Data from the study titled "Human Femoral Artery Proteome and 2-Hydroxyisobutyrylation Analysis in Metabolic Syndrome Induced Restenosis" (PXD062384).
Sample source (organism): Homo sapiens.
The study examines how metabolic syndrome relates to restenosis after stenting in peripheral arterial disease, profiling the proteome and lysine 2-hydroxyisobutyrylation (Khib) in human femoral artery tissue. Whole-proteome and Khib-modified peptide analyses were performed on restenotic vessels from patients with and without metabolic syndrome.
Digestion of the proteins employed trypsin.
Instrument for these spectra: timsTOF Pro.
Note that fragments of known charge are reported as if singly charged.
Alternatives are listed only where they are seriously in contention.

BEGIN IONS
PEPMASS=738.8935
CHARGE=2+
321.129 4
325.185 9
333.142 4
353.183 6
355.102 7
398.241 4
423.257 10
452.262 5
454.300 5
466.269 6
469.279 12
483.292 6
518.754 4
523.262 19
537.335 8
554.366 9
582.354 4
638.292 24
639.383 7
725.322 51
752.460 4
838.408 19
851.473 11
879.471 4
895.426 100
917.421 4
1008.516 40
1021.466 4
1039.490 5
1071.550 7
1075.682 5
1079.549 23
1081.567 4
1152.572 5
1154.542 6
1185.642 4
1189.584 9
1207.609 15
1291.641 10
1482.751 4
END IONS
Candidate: GLVQALGLSN[Deamidated]FNSR - firm, 98%
PTMs: deamidation on N10; Elemental formula: C64H105N19O21; Backbone bonds with an ion: 8 of 13; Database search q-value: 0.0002; Organism: Homo sapiens
Fragment ions:
| m/z | ion |
|---|---|
| 895.426 | y8 |
| 725.322 | y6 |
| 1008.516 | y9 |
| 638.292 | y5 |
| 1079.549 | y10 |
| 523.262 | y4 |
| 838.408 | y7 |
| 1207.609 | y11 |
| 469.279 | b5 |
| 1189.584 | y11-H2O |
| 554.366 | a6 |
| 639.383 | b7 |
| 398.241 | b4 |
| 582.354 | b6 |
| 752.460 | b8 |